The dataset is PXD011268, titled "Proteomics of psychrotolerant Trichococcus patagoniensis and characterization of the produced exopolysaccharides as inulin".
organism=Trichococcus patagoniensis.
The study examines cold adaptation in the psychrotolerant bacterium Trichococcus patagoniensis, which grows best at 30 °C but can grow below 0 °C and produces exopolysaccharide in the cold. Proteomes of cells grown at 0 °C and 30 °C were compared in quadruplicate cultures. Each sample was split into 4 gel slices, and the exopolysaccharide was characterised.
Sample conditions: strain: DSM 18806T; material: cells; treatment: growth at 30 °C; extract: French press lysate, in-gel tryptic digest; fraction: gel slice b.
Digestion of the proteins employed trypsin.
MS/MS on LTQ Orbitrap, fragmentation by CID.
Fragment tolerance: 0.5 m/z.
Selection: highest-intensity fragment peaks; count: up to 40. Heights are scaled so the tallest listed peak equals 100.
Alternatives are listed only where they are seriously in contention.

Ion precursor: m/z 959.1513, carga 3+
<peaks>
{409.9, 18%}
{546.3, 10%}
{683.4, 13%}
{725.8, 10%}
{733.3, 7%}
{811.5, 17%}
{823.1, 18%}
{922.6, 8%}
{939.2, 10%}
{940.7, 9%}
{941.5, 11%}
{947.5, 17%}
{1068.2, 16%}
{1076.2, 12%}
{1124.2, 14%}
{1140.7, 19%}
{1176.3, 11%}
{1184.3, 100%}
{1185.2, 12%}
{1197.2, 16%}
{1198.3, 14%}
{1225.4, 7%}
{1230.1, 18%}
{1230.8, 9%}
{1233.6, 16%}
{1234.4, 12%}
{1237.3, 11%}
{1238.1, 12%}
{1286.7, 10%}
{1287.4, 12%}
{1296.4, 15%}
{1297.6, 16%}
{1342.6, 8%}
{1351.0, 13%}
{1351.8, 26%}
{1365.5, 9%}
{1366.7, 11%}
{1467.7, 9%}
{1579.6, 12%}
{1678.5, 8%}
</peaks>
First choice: (pyro)-QNALVSEENRIQTLVEEQQHELER
Probability: 0.99
Modified residues: cyclisation to pyroglutamate on the N-terminus; Precursor mass error: +7.4 ppm; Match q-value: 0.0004; From protein: Ribonuclease Y (rny, A0A2T5ILG4); Protein positions: 122-145; Neutral mass: 2874.432 Da; Order not fixed by the main ion series: Q1-L4, E8-R10, T13-L14, Q18-E21
Ion assignments:
<peaks>
{409.9, 18%} [b4]
{546.3, 10%} [?]
{683.4, 13%} [b12(2+)]
{725.8, 10%} [?]
{733.3, 7%} [?]
{811.5, 17%} [?]
{823.1, 18%} [?]
{922.6, 8%} [?]
{939.2, 10%} [y7]
{940.7, 9%} [?]
{941.5, 11%} [?]
{947.5, 17%} [?]
{1068.2, 16%} [y8]
{1076.2, 12%} [y17(2+)]
{1124.2, 14%} [b10]
{1140.7, 19%} [y18(2+)]
{1176.3, 11%} [?]
{1184.3, 100%} [y19(2+)]
{1185.2, 12%} [?]
{1197.2, 16%} [y9]
{1198.3, 14%} [y9 13C]
{1225.4, 7%} [y20-NH3(2+)]
{1230.1, 18%} [b21(2+)]
{1230.8, 9%} [?]
{1233.6, 16%} [y20(2+)]
{1234.4, 12%} [?]
{1237.3, 11%} [b11]
{1238.1, 12%} [?]
{1286.7, 10%} [b22(2+)]
{1287.4, 12%} [?]
{1296.4, 15%} [y10]
{1297.6, 16%} [?]
{1342.6, 8%} [b23-NH3(2+) or b23-H2O(2+)]
{1351.0, 13%} [b23(2+)]
{1351.8, 26%} [?]
{1365.5, 9%} [b12]
{1366.7, 11%} [?]
{1467.7, 9%} [?]
{1579.6, 12%} [b14]
{1678.5, 8%} [b15]
</peaks>